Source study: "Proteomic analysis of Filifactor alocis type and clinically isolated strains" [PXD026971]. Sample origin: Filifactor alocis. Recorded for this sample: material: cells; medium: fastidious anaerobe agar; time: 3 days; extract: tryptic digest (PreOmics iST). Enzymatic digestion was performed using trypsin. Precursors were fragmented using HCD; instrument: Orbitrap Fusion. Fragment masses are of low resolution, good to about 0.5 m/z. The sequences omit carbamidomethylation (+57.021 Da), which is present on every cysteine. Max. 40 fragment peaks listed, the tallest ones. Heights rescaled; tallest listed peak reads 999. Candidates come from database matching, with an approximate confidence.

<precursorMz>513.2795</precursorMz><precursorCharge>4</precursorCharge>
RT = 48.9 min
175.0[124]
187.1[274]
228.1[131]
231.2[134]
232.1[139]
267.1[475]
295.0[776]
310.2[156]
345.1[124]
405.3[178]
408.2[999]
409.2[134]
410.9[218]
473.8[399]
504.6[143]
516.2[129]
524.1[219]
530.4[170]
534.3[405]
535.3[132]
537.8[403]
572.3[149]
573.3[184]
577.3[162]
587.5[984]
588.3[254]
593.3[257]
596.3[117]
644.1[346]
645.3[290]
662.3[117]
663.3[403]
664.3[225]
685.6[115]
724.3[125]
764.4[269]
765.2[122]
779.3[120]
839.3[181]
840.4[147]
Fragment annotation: y1 (175.0); y3 (405.3); y4 (534.3); y5 (663.3); y6 (764.4); y13^2 (779.3); b2 (228.1); b9^2 (537.8); b10^2 (587.5); b11^2 (644.1); y4-H2O (516.2); b12-H2O^2 (685.6); y4 iso1 (535.3); y5 iso1 (664.3); y6 iso1 (765.2)
Suggested sequence: VQHETIRPLVLTEETER (99%)
Molecular formula: C88H148N26O30
Precursor mass error: +1.7 ppm
Cleavages seen: 9 of 16
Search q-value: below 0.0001
Taxon: Filifactor alocis
Observed mass: 2049.089 Da